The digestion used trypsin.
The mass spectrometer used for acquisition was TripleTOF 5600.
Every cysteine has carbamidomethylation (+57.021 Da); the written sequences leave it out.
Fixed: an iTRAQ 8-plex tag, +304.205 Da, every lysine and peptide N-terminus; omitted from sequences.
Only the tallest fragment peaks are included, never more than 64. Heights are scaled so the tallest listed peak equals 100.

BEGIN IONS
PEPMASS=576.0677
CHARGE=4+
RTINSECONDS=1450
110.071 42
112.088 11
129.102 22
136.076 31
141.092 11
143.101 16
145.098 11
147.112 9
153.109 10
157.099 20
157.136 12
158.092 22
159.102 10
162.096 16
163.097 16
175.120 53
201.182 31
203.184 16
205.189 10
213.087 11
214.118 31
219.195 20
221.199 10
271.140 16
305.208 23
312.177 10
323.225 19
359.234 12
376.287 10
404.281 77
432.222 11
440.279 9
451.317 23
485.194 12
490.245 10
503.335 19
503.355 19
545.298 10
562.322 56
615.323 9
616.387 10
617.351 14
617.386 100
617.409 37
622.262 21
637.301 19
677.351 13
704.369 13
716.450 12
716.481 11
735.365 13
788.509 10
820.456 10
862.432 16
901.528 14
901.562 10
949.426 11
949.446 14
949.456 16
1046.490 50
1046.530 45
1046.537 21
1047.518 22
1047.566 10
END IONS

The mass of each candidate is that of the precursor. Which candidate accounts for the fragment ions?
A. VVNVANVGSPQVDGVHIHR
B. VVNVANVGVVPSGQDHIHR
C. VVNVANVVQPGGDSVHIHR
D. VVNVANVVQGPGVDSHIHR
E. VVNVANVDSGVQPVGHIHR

The answer is VVNVANVGVVPSGQDHIHR, option B. The b and y ion matches total 8 for A, 12 for B, 9 for C, 9 for D and 8 for E.

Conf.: 90%
Peaks accounted for:
- 617.386: b_3
- 404.281: b_1
- 562.322: y_4
- 175.120: y_1
- 1046.530: y_9
- 110.071: imm H
- 158.092: y_1-NH3
- 622.262: internal PSGQDH
- 503.355: b_2
- 949.456: y_8
- 862.432: y_7
- 271.140: internal NVG
- 901.528: b_6
- 677.351: y_5
- 716.450: b_4
- 112.088: imm R-NH3
- 376.287: a_1
- 312.177: y_2
- 545.298: y_4-NH3